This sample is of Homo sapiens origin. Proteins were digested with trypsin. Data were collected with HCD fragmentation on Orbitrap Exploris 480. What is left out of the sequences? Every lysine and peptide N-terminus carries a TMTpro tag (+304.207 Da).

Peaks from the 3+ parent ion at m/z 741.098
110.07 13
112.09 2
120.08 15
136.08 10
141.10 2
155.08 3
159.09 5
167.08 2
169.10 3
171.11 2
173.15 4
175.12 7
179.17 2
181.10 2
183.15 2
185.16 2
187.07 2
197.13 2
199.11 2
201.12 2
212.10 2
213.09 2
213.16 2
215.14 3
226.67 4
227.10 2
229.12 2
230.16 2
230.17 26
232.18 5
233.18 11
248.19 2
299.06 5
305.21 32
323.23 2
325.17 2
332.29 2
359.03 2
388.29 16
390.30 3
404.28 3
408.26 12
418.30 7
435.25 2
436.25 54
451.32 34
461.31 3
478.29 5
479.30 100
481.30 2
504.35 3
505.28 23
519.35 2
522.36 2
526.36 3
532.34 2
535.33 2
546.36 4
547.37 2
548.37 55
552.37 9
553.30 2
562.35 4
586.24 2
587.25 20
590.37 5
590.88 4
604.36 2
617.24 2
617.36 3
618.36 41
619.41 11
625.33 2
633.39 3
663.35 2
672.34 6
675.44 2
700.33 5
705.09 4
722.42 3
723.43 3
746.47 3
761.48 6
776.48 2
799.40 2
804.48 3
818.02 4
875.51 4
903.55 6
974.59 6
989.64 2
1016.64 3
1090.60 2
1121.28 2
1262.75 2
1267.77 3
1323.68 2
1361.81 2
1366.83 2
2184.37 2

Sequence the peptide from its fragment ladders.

Taking the precursor at m/z 741.098 with its charge of 3+, we get a neutral mass of 2220.272 Da.

y series | from C-terminus | start H2O + H+ (19.018):
y1 451.32: +432.30 = K(+304.21)
y2 548.37: +97.05 = P
y3 619.41: +71.04 = A
Gap between the last y ion and the whole peptide (MH+): 1601.87 = a gap (residues unknown)

b-ion ladder, read starting at the N-terminus, from a single proton (1.007):
b1 436.25: +435.24 = M with the terminal +304.21
b2 587.25: +151.00 = C(+47.98)
b3 700.33: +113.08 = L/I
b4 799.40: +99.07 = V

Across the two ladders, b 799.40 to the complement of y 619.41: 803.48 = a gap (residues unknown)

From these steps alone: MC(+47.98)LV{803.48}APK. Read L as L or I.

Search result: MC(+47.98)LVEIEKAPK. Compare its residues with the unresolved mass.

803.48: EIEK(+304.21), 803.471 by calculation
Total: 2220.268 Da calculated, 2220.272 Da from the precursor.

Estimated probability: 0.90
What each peak is:
y2 548.37
b1 436.25
y1 451.32
whole tag 305.21
b2 587.25
a1 408.26
y3 619.41
y8++ 761.48
a3 672.34
b3 700.33
y5++ 590.88
y9++ 818.02
int(EIEK) 804.48
int(EKA) 633.39
y4++ 526.36
int(IEKA) 746.47
int(IEK) 675.44
b4 799.40